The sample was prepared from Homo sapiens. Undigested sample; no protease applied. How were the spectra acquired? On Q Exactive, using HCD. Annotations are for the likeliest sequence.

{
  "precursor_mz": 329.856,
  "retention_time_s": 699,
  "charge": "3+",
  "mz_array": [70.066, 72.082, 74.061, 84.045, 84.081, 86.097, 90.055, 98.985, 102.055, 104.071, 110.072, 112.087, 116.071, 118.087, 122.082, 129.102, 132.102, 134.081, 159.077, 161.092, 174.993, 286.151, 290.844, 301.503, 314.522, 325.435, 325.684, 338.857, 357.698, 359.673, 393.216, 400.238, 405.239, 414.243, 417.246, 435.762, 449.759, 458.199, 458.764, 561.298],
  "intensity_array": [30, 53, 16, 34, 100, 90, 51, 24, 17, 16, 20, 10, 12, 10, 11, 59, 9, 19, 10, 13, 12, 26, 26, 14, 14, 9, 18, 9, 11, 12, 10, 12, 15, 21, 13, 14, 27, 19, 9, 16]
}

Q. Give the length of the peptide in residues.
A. Peptide length = 9 residues.

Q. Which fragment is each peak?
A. y1 90.06 | y2 161.09 | b4 458.20 | b6(2+) 357.70 | b7(2+) 414.24 | b8(2+) 449.76 | b7-H2O(2+) 405.24 | a2 159.08 | imm(E-H2O) 84.05 | imm(K-NH3) 84.08 | imm(L/I) 86.10 | imm(E) 102.06 | imm(R-NH3) 112.09

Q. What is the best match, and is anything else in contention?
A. GERDKKLAA
How sure: high

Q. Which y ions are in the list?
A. y1 and y2.

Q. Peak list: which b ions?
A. b4, b6, b7 and b8.